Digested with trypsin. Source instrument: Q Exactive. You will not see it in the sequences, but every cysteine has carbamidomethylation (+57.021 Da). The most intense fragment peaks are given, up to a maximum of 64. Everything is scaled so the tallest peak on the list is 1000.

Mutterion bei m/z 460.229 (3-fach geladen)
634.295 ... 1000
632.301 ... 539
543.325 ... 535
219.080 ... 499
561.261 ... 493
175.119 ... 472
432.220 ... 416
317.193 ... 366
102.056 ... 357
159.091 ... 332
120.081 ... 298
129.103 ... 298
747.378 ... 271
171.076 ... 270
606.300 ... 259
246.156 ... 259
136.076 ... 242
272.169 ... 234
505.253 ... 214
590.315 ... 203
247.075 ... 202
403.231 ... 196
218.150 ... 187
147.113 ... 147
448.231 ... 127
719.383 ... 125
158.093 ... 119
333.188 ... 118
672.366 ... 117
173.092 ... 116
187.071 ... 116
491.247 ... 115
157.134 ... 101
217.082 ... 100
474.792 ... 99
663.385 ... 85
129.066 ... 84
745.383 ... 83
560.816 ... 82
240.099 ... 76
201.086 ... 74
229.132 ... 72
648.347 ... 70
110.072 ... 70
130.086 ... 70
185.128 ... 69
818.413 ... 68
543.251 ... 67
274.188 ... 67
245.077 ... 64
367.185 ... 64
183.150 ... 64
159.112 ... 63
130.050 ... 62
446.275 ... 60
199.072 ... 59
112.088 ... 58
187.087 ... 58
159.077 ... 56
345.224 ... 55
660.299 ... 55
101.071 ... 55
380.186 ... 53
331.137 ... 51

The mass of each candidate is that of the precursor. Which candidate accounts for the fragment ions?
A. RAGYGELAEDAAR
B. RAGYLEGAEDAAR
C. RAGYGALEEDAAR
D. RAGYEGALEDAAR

Candidate A.

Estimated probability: 99%
Assignments:
101.071: internal AG-CO
102.056: imm E
112.088: imm R-NH3
129.066: internal AG
136.076: imm Y
157.134: internal LA-CO
158.093: y1-NH3+
159.077: internal GE-CO
173.092: internal AE-CO
175.119: y1+
185.128: internal LA
187.071: internal GE
201.086: internal AE
217.082: internal ED-CO
229.132: y2-NH3+
245.077: internal ED
246.156: y2+
317.193: y3+
432.220: y4+
448.231: b4+
505.253: b5+
543.251: y5-H2O+
561.261: y5+
606.300: a6+
632.301: y6+
634.295: b6+
719.383: a7+
745.383: y7+
747.378: b7+
818.413: b8+